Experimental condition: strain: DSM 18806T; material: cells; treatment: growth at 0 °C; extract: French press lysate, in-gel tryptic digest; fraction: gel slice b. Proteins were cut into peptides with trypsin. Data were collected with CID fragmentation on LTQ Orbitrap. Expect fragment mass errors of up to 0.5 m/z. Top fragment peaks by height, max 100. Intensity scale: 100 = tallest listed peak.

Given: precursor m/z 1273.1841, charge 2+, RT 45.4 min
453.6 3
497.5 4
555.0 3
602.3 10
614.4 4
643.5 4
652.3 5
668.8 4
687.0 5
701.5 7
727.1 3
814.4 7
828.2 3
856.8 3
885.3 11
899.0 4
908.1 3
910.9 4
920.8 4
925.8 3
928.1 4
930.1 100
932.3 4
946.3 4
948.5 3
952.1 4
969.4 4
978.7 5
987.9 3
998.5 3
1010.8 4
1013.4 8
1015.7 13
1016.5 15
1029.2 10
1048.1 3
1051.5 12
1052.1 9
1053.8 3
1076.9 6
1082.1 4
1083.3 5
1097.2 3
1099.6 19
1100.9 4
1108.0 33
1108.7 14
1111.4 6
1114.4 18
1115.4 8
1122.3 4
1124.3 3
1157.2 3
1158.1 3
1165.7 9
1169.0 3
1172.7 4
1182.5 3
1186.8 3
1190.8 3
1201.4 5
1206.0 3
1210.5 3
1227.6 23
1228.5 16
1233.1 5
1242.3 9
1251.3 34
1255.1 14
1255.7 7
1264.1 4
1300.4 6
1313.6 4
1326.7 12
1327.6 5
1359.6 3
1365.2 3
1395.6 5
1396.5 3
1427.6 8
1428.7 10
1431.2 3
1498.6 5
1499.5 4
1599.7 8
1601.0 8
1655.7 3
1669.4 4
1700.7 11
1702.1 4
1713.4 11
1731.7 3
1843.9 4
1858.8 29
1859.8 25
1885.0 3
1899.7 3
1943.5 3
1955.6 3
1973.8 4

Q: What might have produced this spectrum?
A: TNDIAGDGTTTATVLTQAIVREGLK
Confidence: 99%

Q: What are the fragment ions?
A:
555.0,b6-NH3
602.3,y5
687.0,b7
727.1,b8-NH3
814.4,y7
828.2,b9-NH3
885.3,y8
928.1,b10-H2O
930.1,y18 2+
946.3,b10
1013.4,y9
1016.5,y20 2+
1029.2,b11-H2O
1051.5,y21 2+
1108.0,y22 2+
1114.4,y10
1115.4,y10 iso1
1165.7,y23 2+
1201.4,b13-H2O
1210.5,y11-NH3
1227.6,y11
1228.5,y11 iso1
1300.4,b14-H2O
1326.7,y12
1327.6,y12 iso1
1427.6,y13
1498.6,y14
1499.5,y14 iso1
1599.7,y15
1700.7,y16
1731.7,b18
1858.8,y18
1859.8,y18 iso1
1973.8,y19

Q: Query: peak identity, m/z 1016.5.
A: The annotation at m/z 1016.5 is y20 2+, which stands for the last 20 residues (GDGTTTATVLTQAIVREGLK), charge 2+.

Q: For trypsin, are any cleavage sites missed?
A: Missed after R21; count 1.